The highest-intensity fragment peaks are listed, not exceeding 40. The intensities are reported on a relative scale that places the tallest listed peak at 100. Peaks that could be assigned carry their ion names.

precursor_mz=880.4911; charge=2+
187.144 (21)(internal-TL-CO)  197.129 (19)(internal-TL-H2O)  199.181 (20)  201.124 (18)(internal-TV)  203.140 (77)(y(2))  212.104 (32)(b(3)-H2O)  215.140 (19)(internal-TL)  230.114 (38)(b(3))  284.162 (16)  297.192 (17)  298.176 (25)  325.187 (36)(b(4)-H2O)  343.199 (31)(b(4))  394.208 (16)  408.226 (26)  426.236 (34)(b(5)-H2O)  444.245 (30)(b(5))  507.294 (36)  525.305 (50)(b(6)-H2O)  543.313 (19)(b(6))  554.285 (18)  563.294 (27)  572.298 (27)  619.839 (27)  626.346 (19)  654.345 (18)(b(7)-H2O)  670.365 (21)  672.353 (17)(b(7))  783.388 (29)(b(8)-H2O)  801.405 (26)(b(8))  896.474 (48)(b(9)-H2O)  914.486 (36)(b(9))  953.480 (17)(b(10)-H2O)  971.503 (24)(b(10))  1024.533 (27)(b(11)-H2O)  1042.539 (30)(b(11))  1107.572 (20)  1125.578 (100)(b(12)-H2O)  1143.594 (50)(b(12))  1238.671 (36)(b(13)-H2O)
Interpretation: AGTLTVEELGATLTSLLA
Conf.: 99%
Formula: C77H134N18O28
Theoretical neutral mass: 1758.9615 Da
Precursor error: +3.5 ppm
Intensity explained: 74%
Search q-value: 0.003
Protein match: Epiplakin (EPPK1, P58107)
Neutral mass: 1758.968 Da
Order not shown by the fragments: A1-T3, L13-L16, L17-A18

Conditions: The sample was prepared from Homo sapiens. Sample details: strain: SNU-16; material: cells; health: stomach cancer; fraction: fraction 6. For digestion, trypsin was used. Acquired on Q Exactive with HCD.